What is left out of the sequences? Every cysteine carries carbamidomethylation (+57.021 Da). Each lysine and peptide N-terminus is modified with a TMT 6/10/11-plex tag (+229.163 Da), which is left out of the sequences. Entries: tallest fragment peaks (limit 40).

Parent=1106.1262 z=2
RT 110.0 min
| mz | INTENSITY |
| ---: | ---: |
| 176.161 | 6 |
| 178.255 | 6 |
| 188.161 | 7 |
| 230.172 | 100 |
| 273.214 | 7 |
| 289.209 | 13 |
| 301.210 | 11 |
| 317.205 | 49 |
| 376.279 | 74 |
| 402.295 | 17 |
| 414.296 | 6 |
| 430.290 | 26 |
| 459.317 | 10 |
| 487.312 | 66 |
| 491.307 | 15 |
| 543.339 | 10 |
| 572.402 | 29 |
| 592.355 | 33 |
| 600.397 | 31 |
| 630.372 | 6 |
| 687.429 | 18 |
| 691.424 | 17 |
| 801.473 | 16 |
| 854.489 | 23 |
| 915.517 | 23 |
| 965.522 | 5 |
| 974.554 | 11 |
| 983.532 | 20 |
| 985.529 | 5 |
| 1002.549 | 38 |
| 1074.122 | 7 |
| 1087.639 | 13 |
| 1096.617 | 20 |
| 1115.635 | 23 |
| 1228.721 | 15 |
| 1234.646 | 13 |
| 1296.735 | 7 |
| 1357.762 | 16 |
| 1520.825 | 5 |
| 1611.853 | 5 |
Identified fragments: 230.172 cleaved tag; 289.209 a1; 317.205 b1; 376.279 y1; 402.295 a2; 430.290 b2; 459.317 a3; 487.312 b3; 491.307 y2; 572.402 a4; 592.355 y3; 600.397 b4; 687.429 b5; 691.424 y4; 801.473 b6; 854.489 y5; 915.517 b7; 965.522 y6-H2O; 974.554 a8; 983.532 y6; 985.529 b8-NH3; 1002.549 b8; 1087.639 a9; 1096.617 y7; 1115.635 b9; 1228.721 b10; 1296.735 y9; 1357.762 b11; 1520.825 b12; 1611.853 y12
Putative peptide: SIGISNNSIIEYVTDK
Assignment confidence: 99%
PTMs: only the fixed ones
Formula: C92[13C]8H165N21[15N]2O32
Error: +8.1 ppm
Explained intensity: 90%
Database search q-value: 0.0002
From protein: NMT1/THI5 like domain protein (Dhaf_2659, B8FW73)
Position in protein: 145-160
Taxon: Desulfitobacterium hafniense

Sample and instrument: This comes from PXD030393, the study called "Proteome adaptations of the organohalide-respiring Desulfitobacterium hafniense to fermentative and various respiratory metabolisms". Organism of origin: Desulfitobacterium hafniense DCB-2. Sample details: strain: DCB-2; material: cells; extract: OFF-Gel peptide fraction; fraction: 01. The protease here was trypsin. Spectra were recorded on Orbitrap Fusion Lumos using HCD fragmentation.